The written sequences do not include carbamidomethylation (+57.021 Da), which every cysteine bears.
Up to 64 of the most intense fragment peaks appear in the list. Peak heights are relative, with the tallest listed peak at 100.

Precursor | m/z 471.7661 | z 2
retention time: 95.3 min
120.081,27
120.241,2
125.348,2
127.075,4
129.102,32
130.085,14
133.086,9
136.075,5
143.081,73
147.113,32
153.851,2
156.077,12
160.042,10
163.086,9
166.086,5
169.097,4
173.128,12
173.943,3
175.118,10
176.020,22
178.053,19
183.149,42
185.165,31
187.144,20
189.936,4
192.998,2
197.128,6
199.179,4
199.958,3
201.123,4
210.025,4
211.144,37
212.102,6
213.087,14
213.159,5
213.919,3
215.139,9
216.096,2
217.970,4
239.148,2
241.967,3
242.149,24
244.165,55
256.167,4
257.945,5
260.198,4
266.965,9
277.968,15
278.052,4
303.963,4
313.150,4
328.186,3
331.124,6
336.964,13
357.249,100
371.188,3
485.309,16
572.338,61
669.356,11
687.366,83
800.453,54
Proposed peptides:
- [Carbamyl]-VLDSGAPIK - 90%
Formula: C41H71N11O14
Precursor mass error: -0.6 ppm
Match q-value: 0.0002
Protein: ATP synthase F(1) complex subunit beta, mitochondrial (ATP5F1B, P06576)
Location: 125-133
Residues the ladder does not order: G5-A6
Peak assignments:
* 357.25 = y3+
* 687.37 = y7+
* 143.08 = b1+
* 572.34 = y6+
* 800.45 = y8+
* 183.15 = internal-PI-CO
* 211.14 = internal-PI
* 147.11 = y1+
* 129.10 = y1-H2O+
* 485.31 = y5+
* 130.09 = y1-NH3+
* 669.36 = y7-H2O+
* 331.12 = internal-DSGA
* 260.20 = y2+
* 169.10 = internal-AP
* 256.17 = b2+
* 313.15 = internal-SGAP
* 371.19 = b3+
* 216.10 = internal-SGA

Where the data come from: The sample was sourced from Homo sapiens. Peptides were generated by digestion with trypsin. MS used: Q Exactive.